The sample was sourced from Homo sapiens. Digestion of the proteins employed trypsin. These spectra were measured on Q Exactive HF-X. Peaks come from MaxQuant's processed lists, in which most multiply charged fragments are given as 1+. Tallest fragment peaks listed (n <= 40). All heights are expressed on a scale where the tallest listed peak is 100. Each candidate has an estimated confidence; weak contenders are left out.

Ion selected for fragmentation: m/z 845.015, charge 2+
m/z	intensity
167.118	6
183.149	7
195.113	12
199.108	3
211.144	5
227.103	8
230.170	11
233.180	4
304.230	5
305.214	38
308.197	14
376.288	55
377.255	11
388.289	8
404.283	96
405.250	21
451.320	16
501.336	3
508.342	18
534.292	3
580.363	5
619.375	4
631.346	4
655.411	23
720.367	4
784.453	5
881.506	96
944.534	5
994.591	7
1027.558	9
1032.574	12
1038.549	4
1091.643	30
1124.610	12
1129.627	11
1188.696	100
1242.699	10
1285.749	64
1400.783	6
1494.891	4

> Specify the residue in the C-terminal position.
Lysine, written K.

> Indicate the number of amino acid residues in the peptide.
The peptide is 10 residues long.

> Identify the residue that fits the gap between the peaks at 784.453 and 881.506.
A difference of 97.053 is observed; it matches proline (P), residue mass 97.053.

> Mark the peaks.
451.320 y1
508.342 y2
655.411 y3
784.453 y4
881.506 y5
994.591 y6
1091.643 y7
1188.696 y8
1285.749 y9
404.283 b1
501.336 b2
376.288 a1
167.118 internal PP-CO
183.149 internal PL-CO
195.113 internal PP
199.108 internal PQ(deam)-CO
211.144 internal PL
227.103 internal PQ(deam)
308.197 internal PPL
405.250 internal PPPL
534.292 internal PPLPQ(deam)
631.346 internal PPPLPQ(deam)
305.214 intact tag

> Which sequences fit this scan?
(tmtpro)-VPPPLPQ(deam)FGK(tmtpro)
Probability: 0.99

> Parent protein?
Creatine kinase S-type, mitochondrial (CKMT2, P17540), residues 409 to 418.

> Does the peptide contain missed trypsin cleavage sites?
Missed cleavages: none.

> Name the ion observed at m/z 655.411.
m/z 655.411 is identified as y3, representing the last 3 residues (FGK), charge 1+.

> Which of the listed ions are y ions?
y1, y2, y3, y4, y5, y6, y7, y8 and y9.